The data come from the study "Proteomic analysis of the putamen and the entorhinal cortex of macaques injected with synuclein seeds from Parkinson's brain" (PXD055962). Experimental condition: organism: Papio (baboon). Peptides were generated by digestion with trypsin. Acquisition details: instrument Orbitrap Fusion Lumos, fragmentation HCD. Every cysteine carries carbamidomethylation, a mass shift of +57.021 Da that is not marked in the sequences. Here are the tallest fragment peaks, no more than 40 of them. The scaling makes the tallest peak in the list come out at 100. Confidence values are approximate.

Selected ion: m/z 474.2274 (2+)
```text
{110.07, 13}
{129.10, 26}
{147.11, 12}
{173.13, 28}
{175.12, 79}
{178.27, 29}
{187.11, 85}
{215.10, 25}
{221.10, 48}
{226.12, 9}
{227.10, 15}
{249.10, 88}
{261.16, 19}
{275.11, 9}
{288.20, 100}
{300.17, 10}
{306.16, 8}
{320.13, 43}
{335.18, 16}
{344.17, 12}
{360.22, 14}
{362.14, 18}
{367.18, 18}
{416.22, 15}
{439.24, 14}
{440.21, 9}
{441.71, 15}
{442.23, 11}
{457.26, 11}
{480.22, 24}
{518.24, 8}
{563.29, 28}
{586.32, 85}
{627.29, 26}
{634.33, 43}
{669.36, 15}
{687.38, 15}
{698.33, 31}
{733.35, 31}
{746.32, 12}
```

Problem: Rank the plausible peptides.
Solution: DVM(ox)PEVNK
Reliability: high

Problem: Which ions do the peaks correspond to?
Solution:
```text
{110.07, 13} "unassigned"
{129.10, 26} "y_1-H2O+"
{147.11, 12} "y_1+"
{173.13, 28} "unassigned"
{175.12, 79} "unassigned"
{178.27, 29} "unassigned"
{187.11, 85} "a_2+"
{215.10, 25} "b_2+"
{221.10, 48} "unassigned"
{226.12, 9} "unassigned"
{227.10, 15} "unassigned"
{249.10, 88} "unassigned"
{261.16, 19} "y_2+"
{275.11, 9} "unassigned"
{288.20, 100} "unassigned"
{300.17, 10} "unassigned"
{306.16, 8} "unassigned"
{320.13, 43} "unassigned"
{335.18, 16} "y_6-CH4SO++"
{344.17, 12} "unassigned"
{360.22, 14} "y_3+"
{362.14, 18} "b_3+"
{367.18, 18} "y_6++"
{416.22, 15} "unassigned"
{439.24, 14} "unassigned"
{440.21, 9} "PEVN internal"
{441.71, 15} "unassigned"
{442.23, 11} "precursor-CH4SO++"
{457.26, 11} "unassigned"
{480.22, 24} "unassigned"
{518.24, 8} "unassigned"
{563.29, 28} "unassigned"
{586.32, 85} "y_5+"
{627.29, 26} "unassigned"
{634.33, 43} "unassigned"
{669.36, 15} "y_6-CH4SO+"
{687.38, 15} "unassigned"
{698.33, 31} "unassigned"
{733.35, 31} "y_6+"
{746.32, 12} "unassigned"
```

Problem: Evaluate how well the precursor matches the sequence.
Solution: Against the calculated m/z of 474.2288, the error is -2.9 ppm.

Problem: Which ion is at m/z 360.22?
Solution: Assignment for m/z 360.22: y_3+, i.e. the last 3 residues (VNK), charge 1+.